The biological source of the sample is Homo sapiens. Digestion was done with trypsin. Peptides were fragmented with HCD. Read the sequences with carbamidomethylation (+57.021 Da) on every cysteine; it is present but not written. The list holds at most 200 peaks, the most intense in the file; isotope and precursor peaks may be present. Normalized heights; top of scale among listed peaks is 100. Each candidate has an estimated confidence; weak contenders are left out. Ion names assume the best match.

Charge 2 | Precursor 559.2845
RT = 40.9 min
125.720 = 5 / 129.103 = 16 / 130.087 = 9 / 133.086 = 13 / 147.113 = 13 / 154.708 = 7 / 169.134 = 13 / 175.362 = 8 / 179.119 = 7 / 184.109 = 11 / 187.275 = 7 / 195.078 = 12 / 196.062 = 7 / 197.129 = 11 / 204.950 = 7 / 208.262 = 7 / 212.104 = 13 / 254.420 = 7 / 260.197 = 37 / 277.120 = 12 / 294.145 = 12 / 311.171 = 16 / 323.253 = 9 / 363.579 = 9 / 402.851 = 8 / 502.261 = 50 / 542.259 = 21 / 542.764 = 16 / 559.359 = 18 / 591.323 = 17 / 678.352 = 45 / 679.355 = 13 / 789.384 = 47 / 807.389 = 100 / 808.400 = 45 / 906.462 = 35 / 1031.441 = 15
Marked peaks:
| m/z | ion |
|---|---|
| 807.389 | y7 |
| 502.261 | y9++ |
| 789.384 | y7-H2O |
| 678.352 | y6 |
| 808.400 | y7 iso1 |
| 260.197 | y2 |
| 906.462 | y8 |
| 591.323 | y5 |
| 311.171 | b3 |
| 129.103 | y1-H2O |
| 169.134 | int. PV-CO |
| 147.113 | y1 |
| 679.355 | y6 iso1 |
| 212.104 | b2 |
| 195.078 | b2-NH3 |
| 294.145 | b3-NH3 |
| 184.109 | a2 |
| 197.129 | int. PV |
| 130.087 | y1-NH3 |
ID: NPVESAMELK [almost certain, 99%]
PTMs: none | Elemental formula: C47H80N12O17S | Calculated mass: 1116.5485 Da | Precursor mass error: +5.3 ppm | Intensity explained: 74% | Backbone bonds with an ion: 7 of 9 | From protein: Cysteine-rich protein 2-binding protein (KAT14, Q9H8E8) | Position in protein: 250-259 | Stretches of unproven order: A6-E8